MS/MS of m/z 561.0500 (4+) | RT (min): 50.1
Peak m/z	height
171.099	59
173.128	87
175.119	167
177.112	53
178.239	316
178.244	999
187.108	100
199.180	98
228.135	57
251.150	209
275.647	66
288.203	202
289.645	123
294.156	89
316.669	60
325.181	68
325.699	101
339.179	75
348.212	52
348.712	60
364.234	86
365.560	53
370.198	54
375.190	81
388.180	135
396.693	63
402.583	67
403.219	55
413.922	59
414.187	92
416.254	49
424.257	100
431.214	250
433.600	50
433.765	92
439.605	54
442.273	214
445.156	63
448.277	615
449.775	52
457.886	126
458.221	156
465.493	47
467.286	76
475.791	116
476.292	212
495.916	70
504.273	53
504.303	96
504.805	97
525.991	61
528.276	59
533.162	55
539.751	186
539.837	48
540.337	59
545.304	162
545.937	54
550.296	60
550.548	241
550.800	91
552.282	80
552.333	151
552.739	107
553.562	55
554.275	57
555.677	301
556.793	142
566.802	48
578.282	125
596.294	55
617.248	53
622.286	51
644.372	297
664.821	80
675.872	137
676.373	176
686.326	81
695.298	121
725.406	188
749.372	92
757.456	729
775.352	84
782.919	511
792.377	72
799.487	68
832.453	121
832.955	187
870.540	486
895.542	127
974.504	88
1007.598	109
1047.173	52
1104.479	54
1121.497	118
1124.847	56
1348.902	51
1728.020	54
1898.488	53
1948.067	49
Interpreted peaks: y(1) 175.119 | y(2) 288.203 | b(4)++ 289.645 | b(2) 294.156 | b(5)++ 339.179 | LHI internal 364.234 | b(6)++ 396.693 | a(3) 403.219 | b(3) 431.214 | DVDD internal 445.156 | b(11)+++ 457.886 | b(11)+++ isotope 458.221 | y(8)++ 504.303 | y(8)++ isotope 504.805 | y(4)-NH3 528.276 | y(4) 545.304 | y(9)-NH3++ 552.333 | precursor-NH3++++ 556.793 | b(4) 578.282 | y(5) 644.372 | y(11)++ 675.872 | y(11)++ isotope 676.373 | b(11)++ 686.326 | y(12)++ 725.406 | y(6) 757.456 | y(13)++ 782.919 | b(6) 792.377 | y(14)++ 832.453 | y(14)++ isotope 832.955 | y(7) 870.540 | y(8) 1007.598 | b(9) 1121.497
Proposed peptides:
1. (+43.01)-HLHFVDVDDLHIIVQELR, probability 0.75

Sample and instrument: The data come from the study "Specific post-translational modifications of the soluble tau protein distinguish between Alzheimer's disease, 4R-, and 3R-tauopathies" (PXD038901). Source organism: Homo sapiens. Experimental condition: material: post mortem brain cortex. The proteins underwent trypsin digestion. Instrument: Orbitrap Fusion Lumos, HCD.